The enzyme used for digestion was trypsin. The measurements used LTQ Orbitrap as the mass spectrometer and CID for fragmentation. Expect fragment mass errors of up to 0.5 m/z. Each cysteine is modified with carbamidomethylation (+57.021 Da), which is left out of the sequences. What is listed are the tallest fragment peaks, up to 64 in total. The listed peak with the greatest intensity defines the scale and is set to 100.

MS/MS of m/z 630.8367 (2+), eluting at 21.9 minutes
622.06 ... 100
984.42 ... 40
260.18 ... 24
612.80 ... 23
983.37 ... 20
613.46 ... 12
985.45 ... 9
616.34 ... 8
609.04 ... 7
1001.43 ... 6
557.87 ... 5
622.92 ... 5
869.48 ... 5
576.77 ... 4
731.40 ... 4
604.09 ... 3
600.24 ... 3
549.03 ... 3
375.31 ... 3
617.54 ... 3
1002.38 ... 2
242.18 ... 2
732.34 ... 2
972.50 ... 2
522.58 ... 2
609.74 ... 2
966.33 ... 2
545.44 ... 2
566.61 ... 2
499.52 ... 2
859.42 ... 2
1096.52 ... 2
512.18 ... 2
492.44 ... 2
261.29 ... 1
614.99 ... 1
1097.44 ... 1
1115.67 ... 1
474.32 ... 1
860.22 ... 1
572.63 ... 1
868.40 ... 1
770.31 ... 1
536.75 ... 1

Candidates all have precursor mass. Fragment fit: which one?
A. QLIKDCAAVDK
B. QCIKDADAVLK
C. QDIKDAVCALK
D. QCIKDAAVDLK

Final answer: D, QCIKDAAVDLK.

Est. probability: 0.99
Assignments: 260.18 -> y2, 375.31 -> y3, 474.32 -> y4, 616.34 -> y6, 731.40 -> y7, 972.50 -> y9, 1001.43 -> b9, 242.18 -> y2-H2O, 868.40 -> b8-H2O, 869.48 -> b8-NH3, 983.37 -> b9-H2O, 984.42 -> b9-NH3, 1096.52 -> b10-H2O, 622.06 -> p-H2O(2+), 617.54 -> y6 iso1, 732.34 -> y7 iso1, 985.45 -> b9-NH3 iso1, 1002.38 -> b9 iso1